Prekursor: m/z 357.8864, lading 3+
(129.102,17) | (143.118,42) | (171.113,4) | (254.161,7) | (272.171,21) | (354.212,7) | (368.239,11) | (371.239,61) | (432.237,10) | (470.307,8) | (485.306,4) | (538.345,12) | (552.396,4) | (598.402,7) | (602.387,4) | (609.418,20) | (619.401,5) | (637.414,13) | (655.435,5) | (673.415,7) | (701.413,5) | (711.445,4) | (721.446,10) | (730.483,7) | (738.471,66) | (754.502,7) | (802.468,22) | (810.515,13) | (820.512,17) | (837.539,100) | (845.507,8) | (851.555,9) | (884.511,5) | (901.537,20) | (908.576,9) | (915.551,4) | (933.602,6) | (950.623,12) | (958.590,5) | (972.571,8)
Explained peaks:
y3	371.239
y4	470.307
y5	598.402
y6	754.502
y7	901.537
b2	171.113
b6	701.413
y3-NH3	354.212
y7-CH4SO	837.539
y7-NH3	884.511
y8-CH4SO	950.623
b5-CH4SO	538.345
b6-CH4SO	637.414
a2	143.118
a6	673.415
internal M(ox)RK	432.237
Best match: GLM(ox)RKVPRV [99%]
Modifications: oxidation on M3
Chemical formula: C46H86N16O11S
Theoretical neutral mass: 1070.6383 Da
Mass error: -0.8 ppm
Protein match: Transcription intermediary factor 1-beta (TRIM28, Q13263)
Residues: 480-488
Measured neutral mass: 1070.637 Da
Residues whose order the peaks leave open: G1-L2, P7-V9

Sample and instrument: PMA-differentiated THP-1 cells infected with BCG-GFP; lysis, immunoprecipitation with W6/32 (HLA class I), acid elution, RP-HPLC cleanup into two pooled fractions (odd/even); nanoLC-MS/MS on Orbitrap Fusion Lumos, HCD, searched with no enzyme specificity. Recorded for this sample: organism: Homo sapiens infected with Mycobacterium bovis BCG; strain: THP-1; material: macrophage-like cells (PMA-differentiated); treatment: infection with BCG-GFP; extract: HLA class I-bound peptides (W6/32 immunoprecipitation); fraction: pooled even HPLC fractions. There was no protease digestion in this experiment. Instrument | Orbitrap Fusion Lumos.